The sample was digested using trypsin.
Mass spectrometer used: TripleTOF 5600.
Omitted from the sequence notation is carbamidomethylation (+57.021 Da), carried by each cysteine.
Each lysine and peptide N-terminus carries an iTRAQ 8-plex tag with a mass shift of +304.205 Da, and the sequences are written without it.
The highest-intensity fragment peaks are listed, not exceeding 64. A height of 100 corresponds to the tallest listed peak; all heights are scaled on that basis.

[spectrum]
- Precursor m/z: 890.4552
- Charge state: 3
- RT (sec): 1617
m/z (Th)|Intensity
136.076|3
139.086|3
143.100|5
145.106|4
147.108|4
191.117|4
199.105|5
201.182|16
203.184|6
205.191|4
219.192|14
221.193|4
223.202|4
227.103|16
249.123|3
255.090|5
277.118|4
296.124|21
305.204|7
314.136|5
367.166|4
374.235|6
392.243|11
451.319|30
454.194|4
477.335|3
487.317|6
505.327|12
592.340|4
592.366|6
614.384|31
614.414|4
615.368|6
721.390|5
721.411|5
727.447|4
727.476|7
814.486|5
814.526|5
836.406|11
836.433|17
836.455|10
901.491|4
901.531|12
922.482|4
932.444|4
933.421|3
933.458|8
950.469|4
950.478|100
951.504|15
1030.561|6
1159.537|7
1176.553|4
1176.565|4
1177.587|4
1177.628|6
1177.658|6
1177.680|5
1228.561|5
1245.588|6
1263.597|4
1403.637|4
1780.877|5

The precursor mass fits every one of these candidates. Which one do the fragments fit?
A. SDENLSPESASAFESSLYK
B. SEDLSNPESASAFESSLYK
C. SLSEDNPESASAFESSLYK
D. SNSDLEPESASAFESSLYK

Final answer: C, SLSEDNPESASAFESSLYK.

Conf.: 99%
What each peak is:
- Imm-Y, 136.076
- PES-H2O internal, 296.124
- PES internal, 314.136
- b1, 392.243
- y1, 451.319
- a2, 477.335
- b2-H2O, 487.317
- b2, 505.327
- b3, 592.366
- y2, 614.384
- b4, 721.411
- y3, 727.476
- y4, 814.486
- b5, 836.433
- y5, 901.531
- a6, 922.482
- b6-H2O, 932.444
- b6-NH3, 933.458
- b6, 950.469
- y6, 1030.561
- b8-NH3, 1159.537
- b8, 1176.565
- y7, 1177.628
- b9-H2O, 1245.588
- b9, 1263.597
- b11-H2O, 1403.637